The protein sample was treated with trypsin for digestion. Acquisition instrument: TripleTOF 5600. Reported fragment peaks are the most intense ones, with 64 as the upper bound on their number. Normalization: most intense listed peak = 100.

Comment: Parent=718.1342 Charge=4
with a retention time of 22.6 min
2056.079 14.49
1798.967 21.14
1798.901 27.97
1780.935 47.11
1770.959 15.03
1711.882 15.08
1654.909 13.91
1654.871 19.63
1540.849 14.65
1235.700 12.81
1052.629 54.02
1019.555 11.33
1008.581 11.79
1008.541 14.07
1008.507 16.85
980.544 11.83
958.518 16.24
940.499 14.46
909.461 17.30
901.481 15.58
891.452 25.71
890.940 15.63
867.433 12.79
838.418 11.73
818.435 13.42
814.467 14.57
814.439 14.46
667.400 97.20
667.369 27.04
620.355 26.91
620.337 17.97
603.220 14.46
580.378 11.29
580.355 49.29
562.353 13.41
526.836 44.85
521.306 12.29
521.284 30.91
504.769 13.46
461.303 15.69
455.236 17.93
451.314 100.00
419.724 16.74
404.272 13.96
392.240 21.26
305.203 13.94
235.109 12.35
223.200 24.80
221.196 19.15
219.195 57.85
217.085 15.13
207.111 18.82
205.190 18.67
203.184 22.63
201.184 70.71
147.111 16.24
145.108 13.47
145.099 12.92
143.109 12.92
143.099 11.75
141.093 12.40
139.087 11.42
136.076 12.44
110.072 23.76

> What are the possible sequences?
(+304.21)-SEVK(+304.21)PSSSEDGSLGSFSEK(+304.21)
Probability: 99%

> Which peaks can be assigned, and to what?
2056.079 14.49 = b(15)
1798.967 21.14 = unassigned
1798.901 27.97 = b(12)
1780.935 47.11 = b(12)-H2O
1770.959 15.03 = unassigned
1711.882 15.08 = b(11)
1654.909 13.91 = unassigned
1654.871 19.63 = b(10)
1540.849 14.65 = unassigned
1235.700 12.81 = unassigned
1052.629 54.02 = unassigned
1019.555 11.33 = unassigned
1008.581 11.79 = unassigned
1008.541 14.07 = unassigned
1008.507 16.85 = unassigned
980.544 11.83 = unassigned
958.518 16.24 = y(6)
940.499 14.46 = y(6)-H2O
909.461 17.30 = unassigned
901.481 15.58 = y(5)
891.452 25.71 = b(12)-NH3^2
890.940 15.63 = unassigned
867.433 12.79 = unassigned
838.418 11.73 = unassigned
818.435 13.42 = unassigned
814.467 14.57 = y(4)
814.439 14.46 = unassigned
667.400 97.20 = y(3)
667.369 27.04 = unassigned
620.355 26.91 = b(3)
620.337 17.97 = unassigned
603.220 14.46 = int. PSSSED
580.378 11.29 = unassigned
580.355 49.29 = y(2)
562.353 13.41 = y(2)-H2O
526.836 44.85 = b(4)^2
521.306 12.29 = unassigned
521.284 30.91 = b(2)
504.769 13.46 = unassigned
461.303 15.69 = unassigned
455.236 17.93 = unassigned
451.314 100.00 = y(1)
419.724 16.74 = unassigned
404.272 13.96 = unassigned
392.240 21.26 = b(1)
305.203 13.94 = unassigned
235.109 12.35 = int. SF
223.200 24.80 = unassigned
221.196 19.15 = unassigned
219.195 57.85 = unassigned
217.085 15.13 = unassigned
207.111 18.82 = int. SF-CO
205.190 18.67 = unassigned
203.184 22.63 = unassigned
201.184 70.71 = unassigned
147.111 16.24 = unassigned
145.108 13.47 = unassigned
145.099 12.92 = unassigned
143.109 12.92 = unassigned
143.099 11.75 = unassigned
141.093 12.40 = unassigned
139.087 11.42 = unassigned
136.076 12.44 = unassigned
110.072 23.76 = unassigned

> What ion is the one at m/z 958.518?
The ion y(6) gives the peak at m/z 958.518; it corresponds to the last 6 residues (GSFSEK), charge 1+.